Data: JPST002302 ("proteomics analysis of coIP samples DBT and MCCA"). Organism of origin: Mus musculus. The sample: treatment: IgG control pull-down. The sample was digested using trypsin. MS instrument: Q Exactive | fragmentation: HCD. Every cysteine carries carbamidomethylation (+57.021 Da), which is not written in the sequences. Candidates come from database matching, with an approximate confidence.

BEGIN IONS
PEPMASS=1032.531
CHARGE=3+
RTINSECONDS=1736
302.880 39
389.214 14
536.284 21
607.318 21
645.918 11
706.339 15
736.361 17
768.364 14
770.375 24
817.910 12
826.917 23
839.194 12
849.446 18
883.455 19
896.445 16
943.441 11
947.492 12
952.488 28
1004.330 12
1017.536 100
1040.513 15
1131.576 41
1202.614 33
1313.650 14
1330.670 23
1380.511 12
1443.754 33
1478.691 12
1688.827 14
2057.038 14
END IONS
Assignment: KENPNANKGTLEDQIIQANPALEAFGNAK
Est. probability: 0.99
Chemical formula: C133H215N39O46 | Bonds covered: 13 of 28 | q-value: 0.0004 | Protein: Myosin-6 (Myh6, Q02566) | Observed mass: 3094.571 Da
Fragment matches: {"y4+": 389.21, "y5+": 536.28, "y6+": 607.32, "y7+": 736.36, "y8+": 849.45, "y10+": 1017.54, "y11+": 1131.58, "y12+": 1202.61, "y13+": 1330.67, "y14+": 1443.75, "b7+": 768.36, "b13++": 706.34, "b14++": 770.38, "b15++": 826.92, "b16++": 883.46, "b17++": 947.49, "y13-NH3+": 1313.65, "b15-H2O++": 817.91}